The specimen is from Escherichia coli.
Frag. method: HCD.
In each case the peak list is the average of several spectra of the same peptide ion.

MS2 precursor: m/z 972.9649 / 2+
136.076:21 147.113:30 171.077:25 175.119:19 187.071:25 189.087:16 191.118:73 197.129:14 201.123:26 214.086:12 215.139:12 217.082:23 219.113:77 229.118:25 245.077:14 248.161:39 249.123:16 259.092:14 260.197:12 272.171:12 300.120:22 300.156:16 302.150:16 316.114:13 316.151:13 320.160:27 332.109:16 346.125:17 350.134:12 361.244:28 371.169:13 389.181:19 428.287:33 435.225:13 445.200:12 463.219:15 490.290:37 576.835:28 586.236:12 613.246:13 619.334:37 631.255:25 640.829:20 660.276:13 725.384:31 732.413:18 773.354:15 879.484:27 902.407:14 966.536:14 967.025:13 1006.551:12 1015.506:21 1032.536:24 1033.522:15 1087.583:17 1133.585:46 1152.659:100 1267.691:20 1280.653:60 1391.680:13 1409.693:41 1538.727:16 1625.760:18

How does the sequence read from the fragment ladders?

Precursor m/z 972.9649, charge 2+, neutral mass 1943.915 Da.

In the y series, reading runs from the C-terminus and begins at water plus a proton (19.018):
y1 147.113: +128.095 = K
y2 248.161: +101.048 = T
y3 361.244: +113.083 = L/I
y4 490.290: +129.046 = E
y5 619.334: +129.044 = E
y6 732.413: +113.079 = L/I
y7 879.484: +147.071 = F
y8 1032.536: +153.052 = H(+15.99)
y9 1133.585: +101.049 = T
y10 1280.653: +147.068 = F
y11 1409.693: +129.040 = E
y12 1538.727: +129.034 = E
y13 1625.760: +87.033 = S
From the last y ion to the whole peptide (MH+): 319.16 = a gap consistent with R + Y

Reading the b ions from the N-terminus, with a proton (1.007) as the start:
b2 219.113: +218.106 = a gap consistent with A + F
b3 320.160: +101.047 = T

From these steps alone: [gap 218.106]TSEEFTH[Oxidation]FLEELTK. I and L are not distinguished.

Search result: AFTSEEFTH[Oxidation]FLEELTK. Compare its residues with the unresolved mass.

- AF: calculated 218.106, observed 218.106
The peptide's calculated mass is 1943.915 Da.

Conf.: 99%
Assigned peaks: 219.11 = b2; 191.12 = a2; 1280.65 = y10; 1133.59 = y9; 1409.69 = y11; 248.16 = y2; 619.33 = y5; 490.29 = y4; 147.11 = y1; 361.24 = y3; 879.48 = y7; 320.16 = b3; 171.08 = int. TS-H2O; 1032.54 = y8; 217.08 = int. SE; 1015.51 = y8-NH3; 640.83 = y10++; 389.18 = b4-H2O; 1625.76 = y13; 732.41 = y6; 346.13 = int. SEE; 1538.73 = y12; 302.15 = b3-H2O; 249.12 = int. FT; 189.09 = int. TS; 1033.52 = y8 iso1; 197.13 = int. LT-H2O; 259.09 = int. EE; 1391.68 = y11-H2O; 215.14 = int. LT